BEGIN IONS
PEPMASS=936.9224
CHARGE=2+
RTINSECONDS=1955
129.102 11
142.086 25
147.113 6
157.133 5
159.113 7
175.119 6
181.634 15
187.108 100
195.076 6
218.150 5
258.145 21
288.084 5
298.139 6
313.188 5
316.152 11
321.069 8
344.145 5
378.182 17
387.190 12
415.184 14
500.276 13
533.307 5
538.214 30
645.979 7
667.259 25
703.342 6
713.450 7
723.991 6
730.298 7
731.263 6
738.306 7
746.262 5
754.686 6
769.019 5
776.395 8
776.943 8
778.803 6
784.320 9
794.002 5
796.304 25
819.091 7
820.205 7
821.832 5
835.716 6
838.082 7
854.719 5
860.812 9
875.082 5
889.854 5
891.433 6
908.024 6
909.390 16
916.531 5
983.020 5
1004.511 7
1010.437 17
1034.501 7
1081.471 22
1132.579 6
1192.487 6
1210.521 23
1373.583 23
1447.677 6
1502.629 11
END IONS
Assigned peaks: y1 at 147.113, y2 at 218.150, y3 at 378.182, y4 at 538.214, y5 at 667.259, y6 at 796.304, y7 at 909.390, y8 at 1010.437, y9 at 1081.471, y10 at 1210.521, y11 at 1373.583, y12 at 1502.629, b4 at 500.276, y1-H2O at 129.102, a2 at 157.133, int. AK[+58.0055]E at 387.190
Proposed sequence: LAK[+58.0055]EYEATLEEC[+57.0215]C[+57.0215]AK [0.70]
Precursor neutral mass: 1871.830 Da

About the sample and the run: The sample comes from Mus musculus. Sample conditions: material: keratinocytes; genotype: Cre-inducible TurboID-MAP3K1 transgenic. The digesting enzyme was trypsin. The peptide ions were fragmented by HCD; the mass spectrometer was Orbitrap Eclipse.